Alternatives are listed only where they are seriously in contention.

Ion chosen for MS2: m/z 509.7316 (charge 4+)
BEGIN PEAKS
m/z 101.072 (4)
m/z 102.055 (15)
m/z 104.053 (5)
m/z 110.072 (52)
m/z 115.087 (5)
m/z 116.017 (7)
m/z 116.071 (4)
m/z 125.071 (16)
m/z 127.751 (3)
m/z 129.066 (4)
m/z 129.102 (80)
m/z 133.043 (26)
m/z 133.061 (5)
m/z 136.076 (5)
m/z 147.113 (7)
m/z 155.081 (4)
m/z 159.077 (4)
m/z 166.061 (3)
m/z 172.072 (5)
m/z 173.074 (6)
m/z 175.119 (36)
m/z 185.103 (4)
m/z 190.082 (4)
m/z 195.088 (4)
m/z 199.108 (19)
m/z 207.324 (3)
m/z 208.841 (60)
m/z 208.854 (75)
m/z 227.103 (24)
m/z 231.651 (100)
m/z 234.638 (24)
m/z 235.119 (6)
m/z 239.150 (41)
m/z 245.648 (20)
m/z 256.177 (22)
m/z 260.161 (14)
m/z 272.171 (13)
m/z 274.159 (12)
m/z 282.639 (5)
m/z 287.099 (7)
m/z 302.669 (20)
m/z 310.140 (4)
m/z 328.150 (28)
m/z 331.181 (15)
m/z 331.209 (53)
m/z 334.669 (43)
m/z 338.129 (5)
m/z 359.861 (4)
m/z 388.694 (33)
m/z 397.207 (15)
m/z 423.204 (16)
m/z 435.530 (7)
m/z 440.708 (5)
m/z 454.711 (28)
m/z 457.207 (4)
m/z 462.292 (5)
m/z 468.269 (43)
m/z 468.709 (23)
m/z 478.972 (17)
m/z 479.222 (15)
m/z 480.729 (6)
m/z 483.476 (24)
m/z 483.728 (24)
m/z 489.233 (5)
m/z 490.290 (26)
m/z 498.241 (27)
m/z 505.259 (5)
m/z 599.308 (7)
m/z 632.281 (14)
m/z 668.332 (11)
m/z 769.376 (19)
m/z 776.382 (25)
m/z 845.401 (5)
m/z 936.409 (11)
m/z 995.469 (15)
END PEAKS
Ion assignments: no assignments
Leading candidate: none found

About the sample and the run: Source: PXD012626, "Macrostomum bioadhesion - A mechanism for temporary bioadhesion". The sample material stems from Macrostomum lignano. Conditions of this sample: strain: DV1; material: tail tissue; extract: deglycosylated. The digest was prepared with trypsin. Setup: Q Exactive, HCD.